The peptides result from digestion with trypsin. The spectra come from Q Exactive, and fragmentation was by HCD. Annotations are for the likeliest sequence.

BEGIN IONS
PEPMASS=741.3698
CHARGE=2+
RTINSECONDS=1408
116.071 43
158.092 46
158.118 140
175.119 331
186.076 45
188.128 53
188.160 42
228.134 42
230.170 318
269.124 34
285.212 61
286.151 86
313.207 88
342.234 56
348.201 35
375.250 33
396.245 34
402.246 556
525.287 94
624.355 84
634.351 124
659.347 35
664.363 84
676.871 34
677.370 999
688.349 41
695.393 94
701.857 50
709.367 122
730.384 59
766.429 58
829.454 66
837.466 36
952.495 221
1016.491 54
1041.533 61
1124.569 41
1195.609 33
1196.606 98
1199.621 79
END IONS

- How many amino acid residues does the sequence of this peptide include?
  Length: 11 residues.

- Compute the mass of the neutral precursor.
  1480.725 Da, obtained as 2 × (m/z − 1.00728).

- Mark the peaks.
  y1 175.12, y3 402.25, y6 659.35, y7 730.38, y8 829.45, y1-NH3 158.09, y2-NH3 286.15, y10-CH4SO 1041.53, b4-CH4SO 688.35, b8-CH4SO 1016.49, prec-CH4SO 2+ 709.37, intact tag 230.17

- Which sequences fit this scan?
  #1 [TMT6plex]-M[Oxidation]M[Oxidation]EVAAADVQR 99%